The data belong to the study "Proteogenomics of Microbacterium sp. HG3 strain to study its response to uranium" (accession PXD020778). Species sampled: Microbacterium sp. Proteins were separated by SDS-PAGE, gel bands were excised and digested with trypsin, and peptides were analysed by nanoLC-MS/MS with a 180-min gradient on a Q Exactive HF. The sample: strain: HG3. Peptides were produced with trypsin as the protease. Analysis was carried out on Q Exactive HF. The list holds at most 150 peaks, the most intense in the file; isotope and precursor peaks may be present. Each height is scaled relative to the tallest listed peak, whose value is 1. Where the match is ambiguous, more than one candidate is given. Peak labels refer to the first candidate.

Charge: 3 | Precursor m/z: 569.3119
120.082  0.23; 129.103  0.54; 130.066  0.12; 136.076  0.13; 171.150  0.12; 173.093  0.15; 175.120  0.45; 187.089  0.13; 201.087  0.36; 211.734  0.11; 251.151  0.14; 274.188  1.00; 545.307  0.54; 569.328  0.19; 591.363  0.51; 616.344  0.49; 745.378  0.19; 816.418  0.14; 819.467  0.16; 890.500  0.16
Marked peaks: y2 at 274.19, y5 at 545.31, b6 at 591.36, y6 at 616.34, y1 at 175.12, int AE at 201.09, y7 at 745.38, b8 at 819.47, b9 at 890.50, int AE-28 at 173.09, y8 at 816.42, b2 at 251.15
Peptide: LHLGAVLDAAEAGVDVR (prob. 99%)
Mods: none | Elemental formula: C74H124N22O24 | Mass error: -1.2 ppm | Explained intensity: 73% | Bonds covered: 9 of 16